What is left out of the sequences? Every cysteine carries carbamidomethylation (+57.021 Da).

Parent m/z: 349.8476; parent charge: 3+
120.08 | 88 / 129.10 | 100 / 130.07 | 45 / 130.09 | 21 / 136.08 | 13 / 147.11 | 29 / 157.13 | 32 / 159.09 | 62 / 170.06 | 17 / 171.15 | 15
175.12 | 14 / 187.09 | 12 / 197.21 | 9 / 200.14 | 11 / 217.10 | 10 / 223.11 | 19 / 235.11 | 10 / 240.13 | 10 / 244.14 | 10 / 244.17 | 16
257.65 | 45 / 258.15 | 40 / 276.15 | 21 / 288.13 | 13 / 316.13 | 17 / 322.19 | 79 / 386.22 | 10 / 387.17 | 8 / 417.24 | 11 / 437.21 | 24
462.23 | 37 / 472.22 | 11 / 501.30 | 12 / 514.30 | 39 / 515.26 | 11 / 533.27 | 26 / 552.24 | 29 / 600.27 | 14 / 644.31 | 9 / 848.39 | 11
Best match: AKWEAWEK
How sure: 0.99
Modifications: none; Calculated monoisotopic mass: 1046.5185 Da; Intensity explained: 41%
Peak annotations: {"147.11": "y1 +K", "276.15": "y2 +E", "462.23": "y3 +W", "533.27": "y4 +A", "848.39": "y6 +WE", "200.14": "b2 +AK", "386.22": "b3 +W", "515.26": "b4 +E", "129.10": "y1-H2O", "130.09": "y1-NH3", "258.15": "y2-H2O", "223.11": "y3-NH3²⁺", "644.31": "y5-H2O", "387.17": "internal WEA", "159.09": "imm(W)"}

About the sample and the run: Cleavage enzyme: trypsin. Method used for fragmentation: HCD.